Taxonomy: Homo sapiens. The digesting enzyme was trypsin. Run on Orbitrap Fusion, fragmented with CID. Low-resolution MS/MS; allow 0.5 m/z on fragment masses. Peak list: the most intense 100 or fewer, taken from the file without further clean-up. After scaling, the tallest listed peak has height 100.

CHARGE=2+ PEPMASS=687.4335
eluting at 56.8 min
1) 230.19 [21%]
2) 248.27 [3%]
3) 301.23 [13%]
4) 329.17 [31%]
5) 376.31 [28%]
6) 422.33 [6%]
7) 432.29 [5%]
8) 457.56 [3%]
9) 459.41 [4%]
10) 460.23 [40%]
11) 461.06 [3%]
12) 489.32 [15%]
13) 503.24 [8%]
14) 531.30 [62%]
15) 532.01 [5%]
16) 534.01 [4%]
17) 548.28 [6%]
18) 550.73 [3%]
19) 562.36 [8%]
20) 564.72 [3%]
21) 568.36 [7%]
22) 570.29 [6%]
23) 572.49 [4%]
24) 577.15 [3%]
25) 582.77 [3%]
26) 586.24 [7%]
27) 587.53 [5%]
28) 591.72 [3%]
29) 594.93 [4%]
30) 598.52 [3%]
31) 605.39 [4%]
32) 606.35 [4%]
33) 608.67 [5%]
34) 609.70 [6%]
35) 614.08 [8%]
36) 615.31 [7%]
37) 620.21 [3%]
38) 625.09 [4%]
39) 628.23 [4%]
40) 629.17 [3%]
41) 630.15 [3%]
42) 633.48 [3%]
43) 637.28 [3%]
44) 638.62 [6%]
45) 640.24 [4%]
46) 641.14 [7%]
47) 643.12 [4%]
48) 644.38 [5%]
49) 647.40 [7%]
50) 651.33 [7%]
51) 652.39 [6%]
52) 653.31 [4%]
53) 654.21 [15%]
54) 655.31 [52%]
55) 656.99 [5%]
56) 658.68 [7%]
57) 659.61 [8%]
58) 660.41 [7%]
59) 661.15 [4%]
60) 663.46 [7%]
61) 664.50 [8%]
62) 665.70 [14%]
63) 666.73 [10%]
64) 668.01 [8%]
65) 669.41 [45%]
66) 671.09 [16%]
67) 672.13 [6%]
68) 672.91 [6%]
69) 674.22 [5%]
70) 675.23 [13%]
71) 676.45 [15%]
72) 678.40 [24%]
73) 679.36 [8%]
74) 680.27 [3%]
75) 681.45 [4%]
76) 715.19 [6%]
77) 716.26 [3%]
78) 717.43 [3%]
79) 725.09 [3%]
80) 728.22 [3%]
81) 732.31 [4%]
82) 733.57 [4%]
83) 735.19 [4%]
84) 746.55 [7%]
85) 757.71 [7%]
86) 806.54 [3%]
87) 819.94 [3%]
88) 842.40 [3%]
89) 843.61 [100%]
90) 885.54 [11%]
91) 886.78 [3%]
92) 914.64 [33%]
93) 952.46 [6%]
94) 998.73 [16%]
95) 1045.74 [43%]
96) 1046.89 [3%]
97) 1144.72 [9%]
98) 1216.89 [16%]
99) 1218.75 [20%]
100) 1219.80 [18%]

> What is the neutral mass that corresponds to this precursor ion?
1372.852 Da, the result of (m/z minus 1.00728) times 2.

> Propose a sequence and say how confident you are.
- (+229.16)-VMAPSK(+42.01)IK(+229.16), confident

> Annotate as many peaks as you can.
* 376.31 = y1
* 489.32 = y2
* 659.61 = y3
* 746.55 = y4
* 843.61 = y5
* 914.64 = y6
* 1045.74 = y7
* 329.17 = b1
* 460.23 = b2
* 531.30 = b3
* 885.54 = b6
* 998.73 = b7
* 301.23 = a1
* 432.29 = a2
* 503.24 = a3
* 678.40 = parent-H2O++
* 461.06 = b2 M+1
* 1046.89 = y7 M+1

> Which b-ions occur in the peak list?
b1, b2, b3, b6 and b7.

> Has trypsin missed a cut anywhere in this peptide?
Zero.